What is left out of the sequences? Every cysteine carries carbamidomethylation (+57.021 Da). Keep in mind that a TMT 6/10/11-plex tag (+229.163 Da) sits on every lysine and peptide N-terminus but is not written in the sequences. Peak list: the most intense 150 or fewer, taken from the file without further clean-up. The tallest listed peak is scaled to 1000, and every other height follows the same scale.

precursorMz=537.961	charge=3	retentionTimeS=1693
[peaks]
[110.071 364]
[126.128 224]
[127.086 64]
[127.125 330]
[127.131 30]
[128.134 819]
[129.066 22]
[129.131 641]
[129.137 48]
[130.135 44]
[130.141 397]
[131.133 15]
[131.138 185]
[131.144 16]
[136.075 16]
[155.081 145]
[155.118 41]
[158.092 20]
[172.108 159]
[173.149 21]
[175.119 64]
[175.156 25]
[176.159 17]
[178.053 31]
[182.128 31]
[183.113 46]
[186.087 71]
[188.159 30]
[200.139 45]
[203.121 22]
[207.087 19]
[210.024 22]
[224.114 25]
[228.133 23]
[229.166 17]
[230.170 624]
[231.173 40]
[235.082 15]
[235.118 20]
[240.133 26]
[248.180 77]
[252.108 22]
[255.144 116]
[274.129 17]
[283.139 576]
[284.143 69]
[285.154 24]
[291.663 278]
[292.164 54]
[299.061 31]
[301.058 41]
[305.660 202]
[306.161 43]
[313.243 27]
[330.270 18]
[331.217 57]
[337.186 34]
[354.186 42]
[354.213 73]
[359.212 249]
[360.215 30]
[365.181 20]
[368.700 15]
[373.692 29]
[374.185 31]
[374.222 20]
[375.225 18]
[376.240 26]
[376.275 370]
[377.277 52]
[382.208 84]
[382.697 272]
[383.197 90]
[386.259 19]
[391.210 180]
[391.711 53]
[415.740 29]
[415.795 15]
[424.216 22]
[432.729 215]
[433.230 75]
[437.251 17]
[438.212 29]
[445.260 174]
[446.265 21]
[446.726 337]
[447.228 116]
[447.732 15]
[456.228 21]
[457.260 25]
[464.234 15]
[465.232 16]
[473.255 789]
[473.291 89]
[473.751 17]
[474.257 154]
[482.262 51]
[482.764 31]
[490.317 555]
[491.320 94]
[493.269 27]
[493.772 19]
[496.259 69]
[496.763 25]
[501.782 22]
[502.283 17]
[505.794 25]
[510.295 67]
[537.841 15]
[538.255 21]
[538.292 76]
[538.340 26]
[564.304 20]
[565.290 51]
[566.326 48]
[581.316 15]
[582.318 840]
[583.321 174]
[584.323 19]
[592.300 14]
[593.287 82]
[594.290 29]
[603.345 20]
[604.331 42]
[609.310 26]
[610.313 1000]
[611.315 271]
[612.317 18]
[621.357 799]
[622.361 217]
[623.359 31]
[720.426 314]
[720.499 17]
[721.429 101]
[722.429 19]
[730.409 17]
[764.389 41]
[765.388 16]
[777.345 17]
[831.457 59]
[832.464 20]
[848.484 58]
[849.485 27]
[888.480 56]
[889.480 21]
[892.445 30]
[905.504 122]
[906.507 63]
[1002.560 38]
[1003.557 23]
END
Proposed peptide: ENHPGQVMNK (confident)
Modifications: only the fixed ones
Molecular formula: C63[13C]8H116N18[15N]2O20S
Monoisotopic mass: 1610.8605 Da
Share of listed intensity explained: 83%
Bond coverage: 9 of 9
Neutral mass: 1610.861 Da
Residues the ladder does not order: none
Peak labels: Imm-H (110.07), reporter (126.13), internal-PG-CO (127.09), reporter (127.13), reporter (127.13), reporter (128.13), reporter (129.13), reporter (129.14), reporter (130.14), reporter (130.14), reporter (131.13), reporter (131.14), reporter (131.14), internal-PG (155.08), internal-GQ-CO (158.09), internal-GQ (186.09), internal-QV-CO (200.14), internal-NH-CO (224.11), internal-QV (228.13), cleaved tag (230.17), cleaved tag isotope (231.17), internal-HP (235.12), internal-NH (252.11), internal-PGQ (283.14), internal-PGQ isotope (284.14), internal-GQV (285.15), b3^2 (305.66), b3^2 isotope (306.16), a1 (331.22), b4^2 (354.19), b1 (359.21), b1 isotope (360.22), b5-H2O^2 (373.69), b5-NH3^2 (374.19), y1 (376.28), y1 isotope (377.28), internal-PGQV (382.21), b5^2 (382.70), b5^2 isotope (383.20), b6-NH3^2 (438.21), a2 (445.26), a2 isotope (446.27), b6^2 (446.73), b6^2 isotope (447.23), b6^2 2nd isotope (447.73), b2-NH3 (456.23), b2 (473.26), y2-NH3 (473.29), b2 isotope (474.26), y2 (490.32), y2 isotope (491.32), y7-NH3^2 (493.27), y7-NH3^2 isotope (493.77), b7^2 (496.26), b7^2 isotope (496.76), y7^2 (501.78), y7^2 isotope (502.28), a3 (582.32), a3 isotope (583.32), a3 2nd isotope (584.32), b3-H2O (592.30), b3-NH3 (593.29), b3-NH3 isotope (594.29), y3-H2O (603.35), y3-NH3 (604.33), b3 (610.31), b3 isotope (611.32), b3 2nd isotope (612.32), y3 (621.36), y3 isotope (622.36), y3 2nd isotope (623.36), y4 (720.43), y4 isotope (721.43), y4 2nd isotope (722.43), b5 (764.39), b5 isotope (765.39), y5-NH3 (831.46), y5-NH3 isotope (832.46), y5 (848.48), y5 isotope (849.49), y6-NH3 (888.48), y6-NH3 isotope (889.48), b6 (892.45), y6 (905.50), y6 isotope (906.51), y7 (1002.56), y7 isotope (1003.56)

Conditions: enzyme=trypsin.